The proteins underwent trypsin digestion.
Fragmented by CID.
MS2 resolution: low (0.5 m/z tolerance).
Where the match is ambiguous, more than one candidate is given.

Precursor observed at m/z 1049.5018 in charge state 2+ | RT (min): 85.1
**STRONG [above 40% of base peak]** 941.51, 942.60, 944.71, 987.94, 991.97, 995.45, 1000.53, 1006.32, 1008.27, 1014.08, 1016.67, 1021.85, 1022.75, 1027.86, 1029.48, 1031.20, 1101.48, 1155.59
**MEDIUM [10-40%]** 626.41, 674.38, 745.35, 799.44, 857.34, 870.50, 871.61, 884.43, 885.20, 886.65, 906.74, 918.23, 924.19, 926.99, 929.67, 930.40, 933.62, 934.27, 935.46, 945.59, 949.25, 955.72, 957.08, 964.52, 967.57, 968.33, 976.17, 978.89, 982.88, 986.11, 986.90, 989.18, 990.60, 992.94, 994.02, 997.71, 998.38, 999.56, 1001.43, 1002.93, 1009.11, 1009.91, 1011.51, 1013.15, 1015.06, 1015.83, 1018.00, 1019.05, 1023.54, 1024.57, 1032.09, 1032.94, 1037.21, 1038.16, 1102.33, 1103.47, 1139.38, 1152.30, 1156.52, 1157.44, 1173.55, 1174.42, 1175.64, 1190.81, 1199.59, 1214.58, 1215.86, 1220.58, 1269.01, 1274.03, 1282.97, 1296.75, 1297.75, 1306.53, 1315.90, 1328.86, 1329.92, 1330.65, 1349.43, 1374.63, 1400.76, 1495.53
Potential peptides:
1. VFTDC(cam)FNC(cam)LPVAALIDDK: highly likely, 90%
Molecular formula: C93H144N22O29S2 | Calculated monoisotopic mass: 2096.9911 Da | Error: -1.0 ppm | Share of listed intensity explained: 12% | Cleavages seen: 6 of 17 | Observed mass: 2096.989 Da
Ion assignments:
y6+: 674.38
y7+: 745.35
b7+: 884.43
y9+: 941.51
y9+ 13C: 942.60
b9+: 1157.44
y11+: 1214.58
y12+: 1328.86
y12+ 13C: 1329.92
b13+: 1495.53